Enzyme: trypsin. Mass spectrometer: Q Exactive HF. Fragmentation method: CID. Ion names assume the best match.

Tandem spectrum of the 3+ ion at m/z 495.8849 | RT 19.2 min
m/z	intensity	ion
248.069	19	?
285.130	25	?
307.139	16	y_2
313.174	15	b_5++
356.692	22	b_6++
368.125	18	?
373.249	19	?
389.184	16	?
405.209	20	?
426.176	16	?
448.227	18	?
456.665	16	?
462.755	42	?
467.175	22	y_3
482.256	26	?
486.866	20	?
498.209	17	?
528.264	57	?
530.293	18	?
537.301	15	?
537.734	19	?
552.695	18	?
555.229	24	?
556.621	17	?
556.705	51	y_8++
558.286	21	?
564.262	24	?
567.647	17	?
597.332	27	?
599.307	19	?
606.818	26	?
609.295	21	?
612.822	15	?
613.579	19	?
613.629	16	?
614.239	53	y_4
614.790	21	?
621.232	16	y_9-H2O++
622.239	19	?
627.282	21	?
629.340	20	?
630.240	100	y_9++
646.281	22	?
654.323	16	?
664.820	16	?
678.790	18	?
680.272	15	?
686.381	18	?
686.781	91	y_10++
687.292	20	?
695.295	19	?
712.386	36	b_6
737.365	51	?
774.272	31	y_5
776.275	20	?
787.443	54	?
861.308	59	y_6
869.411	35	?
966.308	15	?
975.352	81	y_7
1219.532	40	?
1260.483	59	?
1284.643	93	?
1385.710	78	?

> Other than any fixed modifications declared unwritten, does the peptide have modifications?
Yes. Mods: carbamidomethylation on C7, carbamidomethylation on C9 and carbamidomethylation on C10.

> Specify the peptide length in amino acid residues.
11 amino acid residues.

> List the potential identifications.
LIFHNSC[+57.0215]FC[+57.0215]C[+57.0215]K (confidence 99%)

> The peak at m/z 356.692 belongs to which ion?
It is b_6++ at m/z 356.692: the first 6 residues (LIFHNS), charge 2+.

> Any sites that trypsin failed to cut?
None present.